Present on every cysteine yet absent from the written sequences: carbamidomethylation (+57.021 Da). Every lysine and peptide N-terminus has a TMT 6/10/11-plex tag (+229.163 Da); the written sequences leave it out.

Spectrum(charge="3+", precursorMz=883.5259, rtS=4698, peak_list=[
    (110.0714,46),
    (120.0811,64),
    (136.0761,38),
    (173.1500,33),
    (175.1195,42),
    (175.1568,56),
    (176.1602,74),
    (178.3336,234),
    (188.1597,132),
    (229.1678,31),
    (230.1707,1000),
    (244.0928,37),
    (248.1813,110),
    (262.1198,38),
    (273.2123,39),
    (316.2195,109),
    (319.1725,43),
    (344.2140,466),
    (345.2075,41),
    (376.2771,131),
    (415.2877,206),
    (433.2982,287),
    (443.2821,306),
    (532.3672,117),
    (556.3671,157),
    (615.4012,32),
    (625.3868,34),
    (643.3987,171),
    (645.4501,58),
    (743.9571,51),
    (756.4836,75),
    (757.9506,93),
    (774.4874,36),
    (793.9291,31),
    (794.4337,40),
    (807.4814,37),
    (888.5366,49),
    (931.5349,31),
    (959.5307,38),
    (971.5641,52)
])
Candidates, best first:
#1 NVLSLTNKGEVFNELVGK [99%]
Modified residues: only the fixed ones | Molecular formula: C111[13C]12H205N26[15N]3O34 | Explained intensity: 75% | Backbone bonds with an ion: 13 of 17 | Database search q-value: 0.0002 | Protein match: Integrin beta-1 (ITGB1, P05556) | Observed mass: 2647.556 Da
Fragment assignments: 120.0811: imm. F | 230.1707: cleaved tag | 244.0928: int NE | 262.1198: int FN | 316.2195: a1 | 344.2140: b1 | 376.2771: y1 | 415.2877: a2 | 433.2982: y2 | 443.2821: b2 | 532.3672: y3 | 556.3671: b3 | 615.4012: a4 | 625.3868: b4-H2O | 643.3987: b4 | 645.4501: y4 | 756.4836: b5 | 757.9506: b10^2 | 774.4874: y5 | 807.4814: b11^2 | 888.5366: y6

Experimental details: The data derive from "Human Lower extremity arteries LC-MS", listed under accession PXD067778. This one is from Homo sapiens. The sample: material: lower extremity artery. The proteins had been digested by trypsin. How were the spectra acquired? On TripleTOF 5600, using HCD.